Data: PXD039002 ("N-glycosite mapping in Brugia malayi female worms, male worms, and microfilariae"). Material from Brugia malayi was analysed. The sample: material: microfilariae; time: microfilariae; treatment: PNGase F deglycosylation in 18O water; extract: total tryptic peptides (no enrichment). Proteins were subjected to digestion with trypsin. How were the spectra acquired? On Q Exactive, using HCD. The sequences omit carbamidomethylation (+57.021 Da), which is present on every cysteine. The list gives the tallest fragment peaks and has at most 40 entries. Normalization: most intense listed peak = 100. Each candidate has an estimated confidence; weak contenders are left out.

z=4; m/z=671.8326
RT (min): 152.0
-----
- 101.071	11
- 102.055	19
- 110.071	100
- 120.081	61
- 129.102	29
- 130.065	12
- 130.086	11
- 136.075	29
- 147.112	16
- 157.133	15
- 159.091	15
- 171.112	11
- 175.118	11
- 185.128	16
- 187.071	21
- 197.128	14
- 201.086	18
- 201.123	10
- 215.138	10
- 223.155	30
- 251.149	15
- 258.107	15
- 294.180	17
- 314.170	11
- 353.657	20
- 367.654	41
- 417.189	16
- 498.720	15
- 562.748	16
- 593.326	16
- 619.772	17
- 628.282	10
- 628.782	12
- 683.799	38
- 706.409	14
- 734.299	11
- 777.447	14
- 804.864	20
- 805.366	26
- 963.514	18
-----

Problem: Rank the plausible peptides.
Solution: HIDCAHVYQNQIELGEALAEVFK (very strong)

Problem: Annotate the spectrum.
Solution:
147.112: y1
294.180: y2
197.128: y3^2
593.326: y5
706.409: y6
777.447: y7
963.514: y9
251.149: b2
734.299: b6
367.654: b6^2
417.189: b7^2
498.720: b8^2
562.748: b9^2
619.772: b10^2
683.799: b11^2
804.864: b13^2
129.102: y1-H2O
130.086: y1-NH3
223.155: a2
157.133: internal AL-CO
171.112: internal LG
185.128: internal AL
187.071: internal GE
201.086: internal EA
258.107: internal GEA
314.170: internal EAL
101.071: imm(Q)
102.055: imm(E)
110.071: imm(H)
120.081: imm(F)
136.075: imm(Y)
805.366: b13^2 M+1